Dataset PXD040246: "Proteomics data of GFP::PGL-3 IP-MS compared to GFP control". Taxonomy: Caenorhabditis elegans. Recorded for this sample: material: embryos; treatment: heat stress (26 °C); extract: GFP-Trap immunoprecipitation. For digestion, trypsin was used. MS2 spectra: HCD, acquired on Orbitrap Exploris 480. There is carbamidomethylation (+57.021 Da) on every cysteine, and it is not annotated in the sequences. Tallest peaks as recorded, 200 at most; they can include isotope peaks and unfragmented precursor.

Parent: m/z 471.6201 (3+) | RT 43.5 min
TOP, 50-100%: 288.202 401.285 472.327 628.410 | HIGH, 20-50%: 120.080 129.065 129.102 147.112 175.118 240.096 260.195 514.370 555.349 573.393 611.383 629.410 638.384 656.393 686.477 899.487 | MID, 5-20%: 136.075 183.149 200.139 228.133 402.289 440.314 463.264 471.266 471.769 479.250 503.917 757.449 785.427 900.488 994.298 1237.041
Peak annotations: y1 at 175.118, y2 at 288.202, y3 at 401.285, y4 at 514.370, y5 at 628.410, y6 at 757.449, b4 at 440.314, b5 at 555.349, b6 at 656.393, b7 at 785.427, b8 at 899.487, y5-NH3 at 611.383, b6-H2O at 638.384, internal NL-CO at 200.139, internal NL at 228.133, y3 13C at 402.289, y5 13C at 629.410, b8 13C at 900.488
Peptide candidates:
1. KVVLDTENLLLR (firm, 99%)
PTMs: none
Molecular formula: C63H113N17O19
Theoretical neutral mass: 1411.8399 Da
Precursor mass error: -1.0 ppm
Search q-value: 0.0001
Protein: Protein MCM10 homolog (mcm-10, Q9U2C2)
Residues: 671-682
Protein's organism: Caenorhabditis elegans
Precursor neutral mass: 1411.838 Da
Order not fixed by the main ion series: K1-L4